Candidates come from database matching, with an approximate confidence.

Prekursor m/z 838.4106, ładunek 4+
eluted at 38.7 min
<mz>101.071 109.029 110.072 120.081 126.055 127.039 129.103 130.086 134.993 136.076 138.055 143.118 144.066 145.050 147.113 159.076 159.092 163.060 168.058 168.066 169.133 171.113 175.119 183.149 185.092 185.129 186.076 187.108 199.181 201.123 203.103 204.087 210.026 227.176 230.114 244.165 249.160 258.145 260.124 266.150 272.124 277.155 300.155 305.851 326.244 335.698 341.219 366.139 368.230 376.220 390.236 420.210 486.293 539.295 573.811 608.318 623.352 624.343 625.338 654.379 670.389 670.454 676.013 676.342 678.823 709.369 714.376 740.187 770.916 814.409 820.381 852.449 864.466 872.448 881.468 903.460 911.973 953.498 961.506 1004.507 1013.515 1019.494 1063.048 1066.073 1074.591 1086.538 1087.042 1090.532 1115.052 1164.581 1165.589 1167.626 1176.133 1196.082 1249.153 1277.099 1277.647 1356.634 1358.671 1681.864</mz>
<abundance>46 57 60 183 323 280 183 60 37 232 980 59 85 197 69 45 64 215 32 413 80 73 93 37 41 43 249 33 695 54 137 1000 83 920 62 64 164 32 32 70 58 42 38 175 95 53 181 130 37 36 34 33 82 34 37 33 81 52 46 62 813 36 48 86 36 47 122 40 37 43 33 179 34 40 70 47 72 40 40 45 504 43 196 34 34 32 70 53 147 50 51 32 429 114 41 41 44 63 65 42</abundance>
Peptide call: IIVPLNNREN[+1200.4280]ISDPTSPLR as its M+2 isotope
ID confidence: fairly high, 90%
Elemental formula: C139H234N30O64
Theoretical neutral mass: 3347.5978 Da
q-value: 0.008
Protein: Immunoglobulin J chain (JCHAIN, P01591)
Position in protein: 62-80
Measured neutral mass: 3349.613 Da (M+2 peak)
Order not fixed by the main ion series: P4-I11, S12-D13, P14-L18
Matched peaks: 138.055 (HexNAc fragment oxonium), 144.066 (HexNAc fragment oxonium), 168.066 (HexNAc-2H2O oxonium), 175.119 (y1), 185.092 (int SP), 186.076 (HexNAc-H2O oxonium), 199.181 (a2), 201.123 (int IS), 204.087 (HexNAc oxonium), 227.176 (b2), 326.244 (b3), 335.698 (y6++), 366.139 (HexHexNAc oxonium), 368.230 (y3-NH3), 573.811 (b10-NH3++), 608.318 (y16+++), 670.389 (y6), 872.448 (y8), 903.460 (y16-NH3++), 911.973 (y16++), 961.506 (y17++), 1074.591 (Y0++), 1176.133 (Y1++), 1249.153 (Y1+Fuc++)

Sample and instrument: This one is from Homo sapiens. Enzymatic digestion was performed using trypsin. Instrument and fragmentation method: Orbitrap Eclipse, HCD.